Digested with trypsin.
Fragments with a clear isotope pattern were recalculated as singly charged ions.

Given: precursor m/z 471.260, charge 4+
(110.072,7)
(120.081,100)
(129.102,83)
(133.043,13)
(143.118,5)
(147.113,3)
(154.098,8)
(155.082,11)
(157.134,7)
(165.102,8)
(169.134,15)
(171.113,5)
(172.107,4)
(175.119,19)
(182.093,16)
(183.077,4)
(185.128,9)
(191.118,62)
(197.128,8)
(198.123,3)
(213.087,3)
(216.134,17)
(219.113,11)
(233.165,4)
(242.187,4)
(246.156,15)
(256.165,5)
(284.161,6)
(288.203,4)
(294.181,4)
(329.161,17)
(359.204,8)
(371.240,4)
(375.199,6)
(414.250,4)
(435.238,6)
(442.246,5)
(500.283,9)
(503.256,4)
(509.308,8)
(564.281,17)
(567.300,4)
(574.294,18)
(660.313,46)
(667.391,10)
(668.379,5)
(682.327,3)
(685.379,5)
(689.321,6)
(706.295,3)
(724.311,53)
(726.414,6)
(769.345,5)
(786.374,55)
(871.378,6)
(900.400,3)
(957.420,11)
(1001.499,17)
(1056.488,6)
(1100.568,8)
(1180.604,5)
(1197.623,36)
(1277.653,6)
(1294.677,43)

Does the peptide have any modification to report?
Negative.

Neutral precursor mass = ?
Neutral mass: 1881.011 Da; formula: (m/z − 1.00728) × 4.

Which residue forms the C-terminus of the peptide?
R, arginine.

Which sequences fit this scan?
QAFLKPPVSKPDAQEAR (prob. 99%)

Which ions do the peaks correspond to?
Imm-F 120.08; int. PV-CO 169.13; a2+ 172.11; y1+ 175.12; b2-H2O+ 182.09; b2-NH3+ 183.08; int. AF-CO 191.12; int. PV 197.13; int. SK-H2O 198.12; int. PD 213.09; int. SK 216.13; int. AF 219.11; int. LK 242.19; y2+ 246.16; int. PVS 284.16; int. PPV 294.18; b3-H2O+ 329.16; y3+ 375.20; b4-H2O+ 442.25; y4+ 503.26; int. PPVSK 509.31; y5+ 574.29; b6-H2O+ 667.39; b6-NH3+ 668.38; y6+ 689.32; y7-NH3+ 769.35; y7+ 786.37; y9+ 1001.50; y10+ 1100.57; y11-NH3+ 1180.60; y11+ 1197.62; y12-NH3+ 1277.65; y12+ 1294.68

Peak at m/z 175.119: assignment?
m/z 175.119 is y1+: the last residue (R), charge 1+.

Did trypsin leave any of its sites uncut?
No site was missed.

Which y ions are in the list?
y1, y2, y3, y4, y5, y6, y7, y9, y10, y11 and y12.